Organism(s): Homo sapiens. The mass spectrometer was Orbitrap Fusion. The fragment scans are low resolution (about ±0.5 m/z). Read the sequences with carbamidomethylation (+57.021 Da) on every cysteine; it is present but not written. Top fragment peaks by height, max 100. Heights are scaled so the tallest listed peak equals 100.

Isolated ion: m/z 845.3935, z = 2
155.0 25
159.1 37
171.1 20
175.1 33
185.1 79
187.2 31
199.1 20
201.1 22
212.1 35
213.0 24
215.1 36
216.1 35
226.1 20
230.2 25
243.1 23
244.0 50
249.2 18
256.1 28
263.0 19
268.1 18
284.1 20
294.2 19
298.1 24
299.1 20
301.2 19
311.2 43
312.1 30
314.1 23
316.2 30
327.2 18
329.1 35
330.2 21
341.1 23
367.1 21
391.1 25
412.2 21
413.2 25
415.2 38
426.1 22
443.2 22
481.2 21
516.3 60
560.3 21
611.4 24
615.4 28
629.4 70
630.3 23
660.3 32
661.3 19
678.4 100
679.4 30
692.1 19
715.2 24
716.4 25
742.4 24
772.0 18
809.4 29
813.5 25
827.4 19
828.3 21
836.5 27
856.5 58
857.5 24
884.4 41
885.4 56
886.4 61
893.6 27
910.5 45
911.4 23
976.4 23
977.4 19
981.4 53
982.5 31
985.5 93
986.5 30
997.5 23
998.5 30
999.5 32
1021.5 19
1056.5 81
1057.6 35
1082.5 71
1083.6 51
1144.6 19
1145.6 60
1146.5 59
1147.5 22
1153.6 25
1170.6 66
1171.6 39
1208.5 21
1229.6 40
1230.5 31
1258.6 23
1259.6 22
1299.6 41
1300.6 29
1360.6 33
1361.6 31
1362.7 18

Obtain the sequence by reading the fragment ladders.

The precursor has m/z 845.3935 and charge 2+, which gives a neutral mass of 1688.772 Da.

y fragments, read from the C-terminus, starting with one water and one proton (19.018):
y 185.1: +166.1 = a gap, not read here
y 316.2: +131.1 = M
y 415.2: +99.0 = V
y 516.3: +101.1 = T
y 629.4: +113.1 = L/I
y 742.4: +113.0 = L/I
y 856.5: +114.1 = N
y 985.5: +129.0 = E
y 1056.5: +71.0 = A
y 1170.6: +114.1 = N
y 1299.6: +129.0 = E
Last y ion to whole peptide (MH+): 390.2 = a gap, not read here

b series | from N-terminus | start H+ (1.007):
b 244.0: +243.0 = perhaps D + K/Q, or E + N, or G + W, or R + S (order unknown)
b 391.1: +147.1 = a mass that would fit F, or M(+15.99)

These singly charged ions give only part of the sequence: [243.0 Da][147.1 Da]ENAENLLTVM[166.1 Da]. L = Leu or Ile.

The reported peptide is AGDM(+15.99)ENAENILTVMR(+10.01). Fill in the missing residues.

- AGD: calculated 243.086, observed 243.0
- M(+15.99): calculated 147.035, observed 147.1
- R(+10.01): calculated 166.109, observed 166.1
Peptide mass: 1688.774 Da (calculated).

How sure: 99%
Peak annotations: 185.1 (y1), 226.1 (b3-H2O), 244.0 (b3), 298.1 (y2-H2O), 316.2 (y2), 391.1 (b4), 415.2 (y3), 516.3 (y4), 611.4 (y5-H2O), 629.4 (y5), 630.3 (y5 M+1), 742.4 (y6), 836.5 (prec-H2O++), 856.5 (y7), 857.5 (y7 M+1), 985.5 (y8), 986.5 (y8 M+1), 1056.5 (y9), 1057.6 (y9 M+1), 1153.6 (y10-NH3), 1170.6 (y10), 1171.6 (y10 M+1), 1258.6 (b12-NH3), 1259.6 (b12-NH3 M+1), 1299.6 (y11), 1300.6 (y11 M+1)